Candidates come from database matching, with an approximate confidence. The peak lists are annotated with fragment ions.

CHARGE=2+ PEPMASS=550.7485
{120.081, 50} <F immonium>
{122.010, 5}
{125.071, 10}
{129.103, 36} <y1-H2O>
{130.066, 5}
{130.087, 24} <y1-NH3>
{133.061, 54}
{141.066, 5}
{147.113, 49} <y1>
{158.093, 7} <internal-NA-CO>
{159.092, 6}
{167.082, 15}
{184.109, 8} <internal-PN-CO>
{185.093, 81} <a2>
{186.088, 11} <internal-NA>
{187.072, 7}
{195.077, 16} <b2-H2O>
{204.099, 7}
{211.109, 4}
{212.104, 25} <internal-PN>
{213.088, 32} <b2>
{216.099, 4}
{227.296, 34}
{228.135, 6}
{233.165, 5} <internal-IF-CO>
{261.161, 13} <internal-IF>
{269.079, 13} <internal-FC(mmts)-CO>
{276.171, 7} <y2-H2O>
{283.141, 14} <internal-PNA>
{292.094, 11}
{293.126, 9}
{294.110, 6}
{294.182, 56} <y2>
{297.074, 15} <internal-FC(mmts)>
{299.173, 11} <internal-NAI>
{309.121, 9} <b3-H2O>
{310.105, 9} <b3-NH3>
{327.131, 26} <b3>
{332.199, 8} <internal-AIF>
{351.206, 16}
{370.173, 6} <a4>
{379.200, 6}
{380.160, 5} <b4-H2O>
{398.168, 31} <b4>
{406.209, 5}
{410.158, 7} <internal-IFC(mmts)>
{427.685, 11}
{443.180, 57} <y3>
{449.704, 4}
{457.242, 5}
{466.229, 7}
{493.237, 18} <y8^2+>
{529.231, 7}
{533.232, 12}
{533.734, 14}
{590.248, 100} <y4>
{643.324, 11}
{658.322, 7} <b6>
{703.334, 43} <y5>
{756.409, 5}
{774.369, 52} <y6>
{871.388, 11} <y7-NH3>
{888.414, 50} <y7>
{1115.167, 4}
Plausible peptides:
1. DPNAIFC(mmts)FK (confident, 99%)
PTMs: methylthio (MMTS) blocking on C7
Neutral mass: 1099.482 Da
Order not shown by the fragments: none

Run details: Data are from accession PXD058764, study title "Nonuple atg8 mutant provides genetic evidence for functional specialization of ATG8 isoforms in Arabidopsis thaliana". The sample comes from Arabidopsis thaliana. Conditions of this sample: strain: Col-0; material: seedlings, 7-day-old; extract: streptavidin pull-down of biotinylated proteins, on-bead trypsin digest. Digested with trypsin. Mass spectrometer: Orbitrap Exploris 480. Fragmentation method: HCD.